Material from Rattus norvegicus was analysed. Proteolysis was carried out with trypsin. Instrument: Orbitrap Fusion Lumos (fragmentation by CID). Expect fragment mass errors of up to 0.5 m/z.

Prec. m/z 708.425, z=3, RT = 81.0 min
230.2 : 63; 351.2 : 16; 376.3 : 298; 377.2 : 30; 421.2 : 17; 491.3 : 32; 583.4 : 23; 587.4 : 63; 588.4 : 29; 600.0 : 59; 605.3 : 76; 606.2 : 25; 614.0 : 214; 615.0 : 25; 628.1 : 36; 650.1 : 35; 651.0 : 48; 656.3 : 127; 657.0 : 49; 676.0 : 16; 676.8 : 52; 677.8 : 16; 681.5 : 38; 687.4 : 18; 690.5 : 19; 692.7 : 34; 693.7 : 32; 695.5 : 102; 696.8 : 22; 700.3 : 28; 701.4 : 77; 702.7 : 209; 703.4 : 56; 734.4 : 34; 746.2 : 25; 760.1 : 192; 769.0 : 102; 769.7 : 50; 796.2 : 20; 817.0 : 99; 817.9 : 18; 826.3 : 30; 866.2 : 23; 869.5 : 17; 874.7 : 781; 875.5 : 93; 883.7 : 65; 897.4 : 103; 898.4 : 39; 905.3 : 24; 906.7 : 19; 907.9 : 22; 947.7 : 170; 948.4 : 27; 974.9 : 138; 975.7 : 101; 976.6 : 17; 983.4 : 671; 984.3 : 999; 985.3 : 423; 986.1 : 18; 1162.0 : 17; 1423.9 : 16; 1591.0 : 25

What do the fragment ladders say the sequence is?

The precursor appears at m/z 708.425 with charge 3+; its neutral mass is 2122.253 Da.

Stepping through the y ions from the C-terminus, beginning from water plus a proton (19.018):
y1 376.3: +357.3 = K(+229.16)
y2 491.3: +115.0 = D
y3 605.3: +114.0 = N
y4 734.4: +129.1 = E
y5 897.4: +163.0 = Y
From the final y ion to the whole peptide (MH+): 1225.9 = unidentified residues

b ions read from the N-terminal end; the starting point is a proton (1.007):
b1 587.4: +586.4 = K(+229.16) with the terminal +229.16
b2 701.4: +114.0 = N

Across the two ladders, b 701.4 to the complement of y 897.4: 525.5 = unidentified residues

So far the sequence reads [TMT6plex]-K[TMT6plex]N{525.5}YENDK[TMT6plex], with masses in place of the unread parts.

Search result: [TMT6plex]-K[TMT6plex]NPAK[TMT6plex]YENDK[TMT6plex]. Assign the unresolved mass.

PAK[TMT6plex] weighs 525.348, for the gap of 525.5.
Calculated mass 2122.256 Da; observed 2122.253 Da.

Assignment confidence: 99%
Matched peaks: y1 = 376.3; y1 M+1 = 377.2; y2 = 491.3; b1 = 587.4; y3 = 605.3; y3 M+1 = 606.2; b5++ = 614.0; y6++ = 628.1; b6++ = 695.5; b2 = 701.4; precursor-H2O+++ = 702.7; y4 = 734.4; b7++ = 760.1; y9++ = 769.0; b8++ = 817.0; b9++ = 874.7; y5 = 897.4; y5 M+1 = 898.4